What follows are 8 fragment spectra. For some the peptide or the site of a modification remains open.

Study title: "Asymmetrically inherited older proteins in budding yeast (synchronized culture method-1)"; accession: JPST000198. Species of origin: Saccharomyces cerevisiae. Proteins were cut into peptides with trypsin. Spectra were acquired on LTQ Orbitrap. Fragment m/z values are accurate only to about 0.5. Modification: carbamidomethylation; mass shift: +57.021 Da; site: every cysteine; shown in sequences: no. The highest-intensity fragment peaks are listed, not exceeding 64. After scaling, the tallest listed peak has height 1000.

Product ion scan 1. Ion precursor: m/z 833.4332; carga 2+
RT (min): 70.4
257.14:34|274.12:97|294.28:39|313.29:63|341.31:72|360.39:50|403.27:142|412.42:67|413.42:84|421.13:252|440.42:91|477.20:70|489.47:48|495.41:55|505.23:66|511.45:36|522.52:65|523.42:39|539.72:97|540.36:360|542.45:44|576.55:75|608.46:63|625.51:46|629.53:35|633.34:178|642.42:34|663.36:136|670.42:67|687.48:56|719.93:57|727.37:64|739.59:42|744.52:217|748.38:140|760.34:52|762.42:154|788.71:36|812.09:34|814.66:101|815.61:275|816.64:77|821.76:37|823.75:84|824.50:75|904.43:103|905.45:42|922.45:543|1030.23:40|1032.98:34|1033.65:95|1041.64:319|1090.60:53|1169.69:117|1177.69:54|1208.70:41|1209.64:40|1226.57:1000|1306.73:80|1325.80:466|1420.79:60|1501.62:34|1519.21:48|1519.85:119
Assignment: VAGIVGQLCEGSENVK[+6.0201]
P(correct): 0.90
Alternative assignments: nothing close
Explained intensity: 38%; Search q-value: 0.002
Annotation:
a4	313.29
b4	341.31
a5	412.42
b5	440.42
y4	495.41
b7-NH3	608.46
b7	625.51
y12++	663.36
y13++	719.93
y14++	748.38
y9	1041.64
y10	1169.69
y11-H2O	1208.70
y11	1226.57
y12	1325.80
y13-H2O	1420.79

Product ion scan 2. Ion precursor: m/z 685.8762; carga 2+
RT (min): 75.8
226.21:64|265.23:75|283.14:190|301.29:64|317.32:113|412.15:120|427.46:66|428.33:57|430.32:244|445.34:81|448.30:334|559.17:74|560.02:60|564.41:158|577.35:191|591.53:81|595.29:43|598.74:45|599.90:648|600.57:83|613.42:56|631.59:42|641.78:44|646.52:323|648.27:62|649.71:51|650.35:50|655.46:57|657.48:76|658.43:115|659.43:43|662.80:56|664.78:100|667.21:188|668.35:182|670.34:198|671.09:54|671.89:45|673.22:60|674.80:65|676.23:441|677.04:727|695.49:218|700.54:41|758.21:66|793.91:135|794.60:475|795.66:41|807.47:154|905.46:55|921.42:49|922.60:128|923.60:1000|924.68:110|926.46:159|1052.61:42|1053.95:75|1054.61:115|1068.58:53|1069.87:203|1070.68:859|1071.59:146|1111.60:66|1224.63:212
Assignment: GDEKLSRHTSLK
P(correct): 0.35
Alternative assignments: nothing close
Annotation:
b4-H2O	412.15
b4	430.32
y4	448.30
y10++	599.90
b6-NH3	613.42
y11++	657.48
parent-H2O++	677.04
b8-H2O	905.46
b8	923.60
b8 isotope	924.68
y9	1069.87
b10	1111.60
b11	1224.63

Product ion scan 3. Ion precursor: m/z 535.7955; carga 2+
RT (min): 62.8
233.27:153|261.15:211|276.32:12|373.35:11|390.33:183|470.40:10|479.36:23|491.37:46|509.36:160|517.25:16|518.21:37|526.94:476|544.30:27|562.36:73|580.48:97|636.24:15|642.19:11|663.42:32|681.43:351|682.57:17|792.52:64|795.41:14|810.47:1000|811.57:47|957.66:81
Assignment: IFETALNEK[+6.0201]
P(correct): 0.99
Alternative assignments: nothing close
Explained intensity: 92%; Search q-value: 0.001
Annotation:
a2	233.27
b2	261.15
b3	390.33
y8++	479.36
y4	509.36
parent-H2O++	526.94
b5-H2O	544.30
y5	580.48
y6-H2O	663.42
y6	681.43
y6 isotope	682.57
y7-H2O	792.52
y7	810.47
y7 isotope	811.57
y8	957.66

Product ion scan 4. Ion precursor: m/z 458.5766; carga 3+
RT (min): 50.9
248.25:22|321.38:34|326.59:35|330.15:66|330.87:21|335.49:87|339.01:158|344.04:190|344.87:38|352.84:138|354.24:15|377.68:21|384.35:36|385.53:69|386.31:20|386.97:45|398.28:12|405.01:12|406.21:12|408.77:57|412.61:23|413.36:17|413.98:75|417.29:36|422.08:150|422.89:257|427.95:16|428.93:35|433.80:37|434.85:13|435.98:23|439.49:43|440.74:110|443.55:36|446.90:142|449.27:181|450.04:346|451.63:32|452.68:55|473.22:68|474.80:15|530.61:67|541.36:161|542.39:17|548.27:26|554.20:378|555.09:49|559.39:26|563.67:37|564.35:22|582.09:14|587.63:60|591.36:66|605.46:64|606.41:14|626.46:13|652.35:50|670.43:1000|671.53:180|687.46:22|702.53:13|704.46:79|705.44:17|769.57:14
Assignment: LK[+6.0201]GENGVEDCLK[+6.0201]
P(correct): 0.99
Alternative assignments: nothing close
Explained intensity: 39%; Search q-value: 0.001
Annotation:
b7-H2O++	344.04
b7++	352.84
y7++	413.98
y4	541.36
y4 isotope	542.39
b5	548.27
b6	605.46
b6 isotope	606.41
y5-H2O	652.35
y5	670.43
y5 isotope	671.53
b7	704.46
b7 isotope	705.44

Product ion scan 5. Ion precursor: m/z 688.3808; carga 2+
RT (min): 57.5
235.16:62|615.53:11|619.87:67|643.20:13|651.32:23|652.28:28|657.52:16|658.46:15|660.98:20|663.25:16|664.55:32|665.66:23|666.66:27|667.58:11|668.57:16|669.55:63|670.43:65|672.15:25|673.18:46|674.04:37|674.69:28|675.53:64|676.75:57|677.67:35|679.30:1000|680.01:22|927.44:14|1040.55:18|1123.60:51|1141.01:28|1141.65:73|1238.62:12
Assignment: HPTISSASIESLK[+6.0201]
P(correct): 0.75
Alternative assignments: nothing close
Annotation:
b2	235.16
y12++	619.87
y6-H2O	664.55
parent-H2O++	679.30
y11-H2O	1123.60
y11	1141.65

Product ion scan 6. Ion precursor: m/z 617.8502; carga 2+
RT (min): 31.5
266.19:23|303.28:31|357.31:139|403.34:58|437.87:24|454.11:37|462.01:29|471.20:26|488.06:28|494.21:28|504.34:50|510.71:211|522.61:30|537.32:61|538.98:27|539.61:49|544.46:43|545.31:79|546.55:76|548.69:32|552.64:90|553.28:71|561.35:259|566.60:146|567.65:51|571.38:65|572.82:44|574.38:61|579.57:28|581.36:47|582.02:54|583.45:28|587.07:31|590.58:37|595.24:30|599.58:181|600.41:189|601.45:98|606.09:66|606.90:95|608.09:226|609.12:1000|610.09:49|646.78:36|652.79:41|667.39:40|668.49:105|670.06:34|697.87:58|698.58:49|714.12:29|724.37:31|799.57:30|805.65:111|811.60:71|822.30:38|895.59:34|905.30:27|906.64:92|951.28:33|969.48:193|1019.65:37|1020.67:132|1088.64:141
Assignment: ITNTHMTGILK[+6.0201]
P(correct): 0.99
Alternative assignments: nothing close
Explained intensity: 40%; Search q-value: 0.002
Annotation:
y2	266.19
y5	537.32
y10-H2O++	552.64
y10++	561.35
parent-H2O++	609.12
y6	668.49
b6	698.58
b7	799.57
y7	805.65
y8	906.64
b9	969.48
y9	1020.67

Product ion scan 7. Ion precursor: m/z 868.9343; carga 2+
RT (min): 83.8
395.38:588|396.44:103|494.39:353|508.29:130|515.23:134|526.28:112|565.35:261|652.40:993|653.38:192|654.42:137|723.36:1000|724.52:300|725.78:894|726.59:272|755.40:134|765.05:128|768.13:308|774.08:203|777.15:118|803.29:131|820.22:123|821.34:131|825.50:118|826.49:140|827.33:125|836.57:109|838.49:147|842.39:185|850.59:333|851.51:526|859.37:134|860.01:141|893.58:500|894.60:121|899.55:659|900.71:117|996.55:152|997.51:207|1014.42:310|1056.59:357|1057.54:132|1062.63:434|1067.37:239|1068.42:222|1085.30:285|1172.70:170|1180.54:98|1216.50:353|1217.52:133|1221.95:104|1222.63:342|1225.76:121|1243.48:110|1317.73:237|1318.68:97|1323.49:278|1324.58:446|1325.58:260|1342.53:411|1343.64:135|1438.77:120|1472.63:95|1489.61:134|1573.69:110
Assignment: LANDTCYGLASAVFTK[+6.0201]
P(correct): 0.90
Alternative assignments: nothing close
Explained intensity: 19%; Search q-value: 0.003
Annotation:
b5	515.23
y14++	777.15
b7-H2O	820.22
b7-NH3	821.34
y8-NH3	825.50
b7	838.49
y8	842.39
parent-H2O++	860.01
y9	899.55
y9 isotope	900.71
y10	1062.63
y11	1222.63
y12	1323.49
y13	1438.77

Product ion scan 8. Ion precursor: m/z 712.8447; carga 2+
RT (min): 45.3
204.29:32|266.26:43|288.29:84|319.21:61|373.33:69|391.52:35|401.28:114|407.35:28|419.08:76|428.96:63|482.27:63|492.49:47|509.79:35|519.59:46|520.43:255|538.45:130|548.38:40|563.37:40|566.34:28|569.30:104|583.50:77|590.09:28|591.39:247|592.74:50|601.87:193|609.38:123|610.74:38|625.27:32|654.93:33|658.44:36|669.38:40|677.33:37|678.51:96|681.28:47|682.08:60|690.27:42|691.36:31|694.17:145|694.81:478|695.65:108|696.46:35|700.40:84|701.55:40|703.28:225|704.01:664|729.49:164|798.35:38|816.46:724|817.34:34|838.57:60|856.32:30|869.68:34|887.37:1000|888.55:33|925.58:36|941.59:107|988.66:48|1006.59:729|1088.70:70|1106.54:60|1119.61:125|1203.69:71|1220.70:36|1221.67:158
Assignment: no peptide assigned